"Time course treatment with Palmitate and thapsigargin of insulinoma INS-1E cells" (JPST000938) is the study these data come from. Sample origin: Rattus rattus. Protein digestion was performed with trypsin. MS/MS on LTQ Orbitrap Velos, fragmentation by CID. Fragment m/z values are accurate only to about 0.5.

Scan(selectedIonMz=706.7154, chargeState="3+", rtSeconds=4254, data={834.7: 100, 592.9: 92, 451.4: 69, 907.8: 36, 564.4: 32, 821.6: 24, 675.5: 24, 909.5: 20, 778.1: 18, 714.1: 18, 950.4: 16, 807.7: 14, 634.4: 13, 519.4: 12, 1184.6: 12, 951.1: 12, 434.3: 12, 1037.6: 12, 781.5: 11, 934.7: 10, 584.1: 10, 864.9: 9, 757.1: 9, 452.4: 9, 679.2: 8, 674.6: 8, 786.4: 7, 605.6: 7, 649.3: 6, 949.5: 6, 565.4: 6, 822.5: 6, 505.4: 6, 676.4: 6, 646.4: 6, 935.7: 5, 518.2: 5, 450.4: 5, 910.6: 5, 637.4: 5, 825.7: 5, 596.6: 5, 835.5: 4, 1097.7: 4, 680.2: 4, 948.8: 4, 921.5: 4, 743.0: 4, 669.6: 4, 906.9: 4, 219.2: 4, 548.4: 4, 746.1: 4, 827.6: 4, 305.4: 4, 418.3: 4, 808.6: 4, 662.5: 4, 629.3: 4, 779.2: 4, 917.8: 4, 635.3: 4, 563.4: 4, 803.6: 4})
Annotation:
y1 451.4
y2 564.4
y4 821.6
y5 934.7
y7^2 605.6
y8^2 669.6
y9^2 743.0
y10^2 807.7
b1 434.3
b2 505.4
b3 634.4
b4 781.5
b5 909.5
b6 1037.6
b6^2 519.4
b7 1184.6
b7^2 592.9
b9^2 714.1
b10^2 778.1
b11^2 834.7
y3-H2O 674.6
y3-NH3 675.5
y4-H2O 803.6
b7-H2O^2 584.1
y1+i 452.4
y2+i 565.4
b3+i 635.3
y3-NH3+i 676.4
y4+i 822.5
b5+i 910.6
y5+i 935.7
Proposed peptides: {"(itraq8)-EAEFQQM(ox)LEQLK(itraq8)": 0.99}
PTMs: an iTRAQ 8-plex tag on the N-terminus, oxidation on M7 and an iTRAQ 8-plex tag on K12; Molecular formula: C79[13C]14H152N22[15N]2O29S; Calculated mass: 2117.1288 Da; Neutral mass: 2117.124 Da; Residues the ladder does not order: none